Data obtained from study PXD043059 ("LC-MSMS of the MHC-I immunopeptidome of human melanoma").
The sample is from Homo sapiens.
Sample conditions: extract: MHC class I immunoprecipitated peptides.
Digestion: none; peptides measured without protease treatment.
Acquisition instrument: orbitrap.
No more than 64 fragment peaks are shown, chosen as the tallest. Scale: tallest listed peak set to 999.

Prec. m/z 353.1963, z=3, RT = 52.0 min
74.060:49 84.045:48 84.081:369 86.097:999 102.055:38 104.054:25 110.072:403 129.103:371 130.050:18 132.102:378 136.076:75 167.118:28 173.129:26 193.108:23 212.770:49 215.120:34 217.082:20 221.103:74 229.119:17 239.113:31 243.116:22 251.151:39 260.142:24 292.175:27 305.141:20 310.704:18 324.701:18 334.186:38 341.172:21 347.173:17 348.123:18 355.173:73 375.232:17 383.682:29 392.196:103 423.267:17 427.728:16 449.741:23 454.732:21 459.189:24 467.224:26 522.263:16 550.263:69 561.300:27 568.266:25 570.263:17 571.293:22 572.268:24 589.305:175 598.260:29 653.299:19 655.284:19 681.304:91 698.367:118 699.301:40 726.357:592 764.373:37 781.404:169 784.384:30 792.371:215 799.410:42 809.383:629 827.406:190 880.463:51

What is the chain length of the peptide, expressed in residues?
It has 9 residues.

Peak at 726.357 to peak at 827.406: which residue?
The observed gap, 101.049, agrees with the residue mass of threonine (T), 101.048.

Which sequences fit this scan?
1. KMSEIHTVL (very high, 99%)

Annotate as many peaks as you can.
74.060 (imm T), 84.045 (imm E-H2O), 84.081 (imm K-NH3), 86.097 (imm L/I), 102.055 (imm E), 104.054 (imm M), 110.072 (imm H), 132.102 (y1), 217.082 (int SE), 221.103 (int HT-H2O), 239.113 (int HT), 243.116 (b2-NH3), 251.151 (int IH), 260.142 (b2), 347.173 (b3), 348.123 (int MSE), 355.173 (b6-NH3++), 454.732 (b8-H2O++), 459.189 (b4-NH3), 467.224 (int SEIH), 571.293 (b5-H2O), 572.268 (b5-NH3), 589.305 (b5), 698.367 (a6), 726.357 (b6), 799.410 (a7), 809.383 (b7-H2O), 827.406 (b7)

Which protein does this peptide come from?
Rho GTPase-activating protein 5 (ARHGAP5, Q13017), residues 514 to 522.

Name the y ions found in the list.
y1.